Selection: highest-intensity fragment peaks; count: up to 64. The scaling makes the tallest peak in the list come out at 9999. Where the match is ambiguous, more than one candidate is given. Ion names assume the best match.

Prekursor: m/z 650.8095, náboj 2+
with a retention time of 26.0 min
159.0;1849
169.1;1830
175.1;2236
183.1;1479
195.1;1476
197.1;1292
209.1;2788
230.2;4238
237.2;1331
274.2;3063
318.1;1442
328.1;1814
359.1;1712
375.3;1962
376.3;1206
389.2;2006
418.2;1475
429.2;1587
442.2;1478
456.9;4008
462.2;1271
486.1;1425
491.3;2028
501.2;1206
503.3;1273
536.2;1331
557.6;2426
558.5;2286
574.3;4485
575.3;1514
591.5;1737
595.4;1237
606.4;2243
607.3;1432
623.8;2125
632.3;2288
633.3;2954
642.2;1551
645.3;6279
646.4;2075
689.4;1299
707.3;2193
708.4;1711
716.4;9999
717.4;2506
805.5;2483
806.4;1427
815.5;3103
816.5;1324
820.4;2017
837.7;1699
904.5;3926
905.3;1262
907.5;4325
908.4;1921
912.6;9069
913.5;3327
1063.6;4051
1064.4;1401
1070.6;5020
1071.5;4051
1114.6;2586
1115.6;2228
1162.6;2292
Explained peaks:
b2	159.0
y1	175.1
b3	274.2
y3	375.3
b4	389.2
y9++	456.9
b5	486.1
y4	503.3
y5	574.3
y5 13C	575.3
y6	645.3
y6 13C	646.4
y7	716.4
y7 13C	717.4
y8	815.5
y8 13C	816.5
y9	912.6
y9 13C	913.5
Assignment: ASDDPVAAAQAER (99%)
Molecular formula: C52H85N17O22 | Theoretical neutral mass: 1299.6055 Da | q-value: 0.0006 | Precursor neutral mass: 1299.604 Da | Order not fixed by the main ion series: A1-S2, A11-E12

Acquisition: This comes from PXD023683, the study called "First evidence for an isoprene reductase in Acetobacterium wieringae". Sample details: organism: enrichment culture (Acetobacterium wieringae and Comamonas sp.); material: cells; medium: H2/bicarbonate minimal medium; treatment: isoprene; time: 10 days. The digesting enzyme was trypsin. MS2 spectra: HCD, acquired on Orbitrap Fusion Lumos. The fragment scans are low resolution (about ±0.5 m/z).